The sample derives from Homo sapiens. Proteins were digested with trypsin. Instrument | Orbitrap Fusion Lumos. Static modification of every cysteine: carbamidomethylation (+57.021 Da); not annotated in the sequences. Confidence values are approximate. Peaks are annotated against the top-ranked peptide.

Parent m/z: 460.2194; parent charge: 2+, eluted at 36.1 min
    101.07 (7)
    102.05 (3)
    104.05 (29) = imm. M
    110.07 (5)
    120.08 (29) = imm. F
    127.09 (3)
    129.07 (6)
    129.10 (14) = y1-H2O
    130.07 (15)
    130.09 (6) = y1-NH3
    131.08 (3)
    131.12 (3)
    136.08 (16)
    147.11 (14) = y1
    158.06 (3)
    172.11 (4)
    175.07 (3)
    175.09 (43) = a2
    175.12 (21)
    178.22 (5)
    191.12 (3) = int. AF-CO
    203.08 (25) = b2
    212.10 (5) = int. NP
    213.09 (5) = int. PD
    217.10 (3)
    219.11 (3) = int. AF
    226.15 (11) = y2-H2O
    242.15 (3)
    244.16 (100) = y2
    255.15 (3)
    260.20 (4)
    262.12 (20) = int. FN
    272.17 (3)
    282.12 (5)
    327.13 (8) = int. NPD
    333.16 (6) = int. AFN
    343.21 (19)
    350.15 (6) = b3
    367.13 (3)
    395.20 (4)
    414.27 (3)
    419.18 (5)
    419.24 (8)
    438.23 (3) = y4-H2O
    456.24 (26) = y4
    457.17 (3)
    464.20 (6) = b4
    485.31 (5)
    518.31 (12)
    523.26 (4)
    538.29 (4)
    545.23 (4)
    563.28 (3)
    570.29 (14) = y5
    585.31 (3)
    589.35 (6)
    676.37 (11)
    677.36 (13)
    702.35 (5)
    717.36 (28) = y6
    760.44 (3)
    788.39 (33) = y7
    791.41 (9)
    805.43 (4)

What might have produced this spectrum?
* MAFNPDPK | confident, 99%

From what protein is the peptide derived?
Carnitine O-palmitoyltransferase 2, mitochondrial (CPT2, P23786), residues 135 to 142.

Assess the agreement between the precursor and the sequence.
Theory gives m/z 460.2207; the error is then -2.9 ppm.

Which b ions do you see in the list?
b2, b3 and b4.